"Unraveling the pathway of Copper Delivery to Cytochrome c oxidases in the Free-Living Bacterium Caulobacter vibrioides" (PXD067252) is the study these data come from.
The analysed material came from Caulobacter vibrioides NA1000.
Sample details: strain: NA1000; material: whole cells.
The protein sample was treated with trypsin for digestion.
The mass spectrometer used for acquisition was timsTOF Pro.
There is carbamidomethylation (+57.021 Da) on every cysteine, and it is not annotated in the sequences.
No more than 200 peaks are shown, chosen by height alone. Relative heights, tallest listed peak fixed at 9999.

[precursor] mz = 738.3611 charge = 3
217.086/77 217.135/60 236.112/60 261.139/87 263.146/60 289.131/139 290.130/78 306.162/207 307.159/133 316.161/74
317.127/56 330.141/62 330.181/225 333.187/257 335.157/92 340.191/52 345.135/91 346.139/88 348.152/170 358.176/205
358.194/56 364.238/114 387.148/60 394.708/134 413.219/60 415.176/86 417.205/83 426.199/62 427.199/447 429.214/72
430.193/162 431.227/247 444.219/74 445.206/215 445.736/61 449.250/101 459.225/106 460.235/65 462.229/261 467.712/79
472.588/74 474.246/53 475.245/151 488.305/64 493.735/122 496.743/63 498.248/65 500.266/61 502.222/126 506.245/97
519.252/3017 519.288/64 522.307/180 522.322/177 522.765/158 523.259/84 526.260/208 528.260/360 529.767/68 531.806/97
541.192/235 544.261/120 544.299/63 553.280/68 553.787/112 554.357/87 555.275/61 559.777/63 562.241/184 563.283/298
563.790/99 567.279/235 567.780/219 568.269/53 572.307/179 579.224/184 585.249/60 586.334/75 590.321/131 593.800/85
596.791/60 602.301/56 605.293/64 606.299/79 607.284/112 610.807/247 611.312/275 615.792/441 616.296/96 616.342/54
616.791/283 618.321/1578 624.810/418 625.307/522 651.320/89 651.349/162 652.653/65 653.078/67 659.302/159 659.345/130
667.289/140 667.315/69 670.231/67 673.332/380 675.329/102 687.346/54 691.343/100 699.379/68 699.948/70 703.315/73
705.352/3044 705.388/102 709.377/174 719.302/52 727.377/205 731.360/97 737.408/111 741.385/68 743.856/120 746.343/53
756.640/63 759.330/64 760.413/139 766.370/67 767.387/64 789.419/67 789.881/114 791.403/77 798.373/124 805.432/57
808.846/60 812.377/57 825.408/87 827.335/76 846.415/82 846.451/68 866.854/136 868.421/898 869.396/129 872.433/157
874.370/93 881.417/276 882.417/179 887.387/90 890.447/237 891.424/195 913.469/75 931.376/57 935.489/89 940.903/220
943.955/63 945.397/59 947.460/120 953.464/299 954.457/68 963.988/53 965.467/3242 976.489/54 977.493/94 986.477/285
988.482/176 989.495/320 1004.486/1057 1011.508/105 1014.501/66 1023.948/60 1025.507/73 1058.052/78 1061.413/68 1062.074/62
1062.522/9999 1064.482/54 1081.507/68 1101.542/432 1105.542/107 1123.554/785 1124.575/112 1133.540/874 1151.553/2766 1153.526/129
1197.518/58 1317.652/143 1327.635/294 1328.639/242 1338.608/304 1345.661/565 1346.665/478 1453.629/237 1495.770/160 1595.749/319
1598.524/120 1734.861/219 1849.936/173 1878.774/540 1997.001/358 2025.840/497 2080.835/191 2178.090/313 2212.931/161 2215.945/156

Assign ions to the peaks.
333.187: y3 +TGR
462.229: y4 +E
519.252: y5 +G
618.321: y6 +V
705.352: y7 +S
868.421: y8 +Y
965.467: y9 +P
1062.522: y10 +P
605.293: y11(2+) +F
743.856: y13(2+) +YN
812.377: y14(2+) +H
1849.936: y16 +LL
1997.001: y17 +F
217.086: b2 +ES
590.321: b5 +FLL
727.377: b6 +H
890.447: b7 +Y
1004.486: b8 +N
1151.553: b9 +F
624.810: b10(2+) +P
1345.661: b11 +P
673.332: b11(2+)
1595.749: b13 +YS
798.373: b13(2+)
316.161: y3-NH3
444.219: y4-H2O
445.206: y4-NH3
502.222: y5-NH3
687.346: y7-H2O
426.199: y8-NH3(2+)
947.460: y9-H2O
522.765: y10-H2O(2+)
523.259: y10-NH3(2+)
596.791: y11-NH3(2+)
459.225: b4-H2O
572.307: b5-H2O
709.377: b6-H2O
872.433: b7-H2O
986.477: b8-H2O
493.735: b8-H2O(2+)
1133.540: b9-H2O
567.279: b9-H2O(2+)
615.792: b10-H2O(2+)
1327.635: b11-H2O
746.343: b12-NH3(2+)
789.881: b13-NH3(2+)
699.379: a6
976.489: a8
1123.554: a9
358.176: int(PPY)
364.238: int(LLH)
415.176: int(HYN)
528.260: int(LHYN)
562.241: int(HYNF)
567.780: b9-H2O(2+) M+1
616.296: b10-H2O(2+) M+1
625.307: b10(2+) M+1
1328.639: b11-H2O M+1
1346.665: b11 M+1

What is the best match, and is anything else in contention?
ESFLLHYNFPPYSVGETGR
Confidence: confident
Probably co-isolated: WFFDYDAADEADDEPLHR [z=3] - y7 881.417, y13 1453.629, y16 1878.774, y17 2025.840